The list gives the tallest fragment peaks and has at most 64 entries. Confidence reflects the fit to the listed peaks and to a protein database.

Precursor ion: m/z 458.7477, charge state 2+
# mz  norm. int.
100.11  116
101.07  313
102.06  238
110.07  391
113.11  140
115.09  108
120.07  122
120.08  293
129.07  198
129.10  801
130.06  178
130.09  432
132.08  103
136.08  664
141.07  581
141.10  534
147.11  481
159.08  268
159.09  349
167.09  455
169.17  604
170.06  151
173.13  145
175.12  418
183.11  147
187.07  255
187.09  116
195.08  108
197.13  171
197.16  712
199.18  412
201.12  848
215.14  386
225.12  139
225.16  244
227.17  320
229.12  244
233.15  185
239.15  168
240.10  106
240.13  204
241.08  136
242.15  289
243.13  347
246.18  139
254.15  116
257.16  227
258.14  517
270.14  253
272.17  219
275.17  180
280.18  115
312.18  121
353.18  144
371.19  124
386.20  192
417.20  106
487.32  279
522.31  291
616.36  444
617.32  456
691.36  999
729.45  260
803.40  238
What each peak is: {"y1 +K": 147.11, "y2 +Q": 275.17, "y5 +DLN": 617.32, "y6 +W": 803.40, "y1-H2O": 129.10, "y1-NH3": 130.09, "y2-H2O": 257.16, "y2-NH3": 258.14, "a2": 272.17, "immonium Q": 101.07, "immonium W": 159.09}
Rank 1: LWDLNQK
P(correct): 0.95
Modifications: none | Molecular formula: C42H65N11O12 | Calculated monoisotopic mass: 915.4814 Da | Mass error: -0.6 ppm | Bond coverage: 4 of 6 | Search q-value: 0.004 | Observed mass: 915.481 Da | Order not fixed by the main ion series: D3-N5

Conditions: Proteolytic enzyme: trypsin. These are HCD spectra acquired on Q Exactive.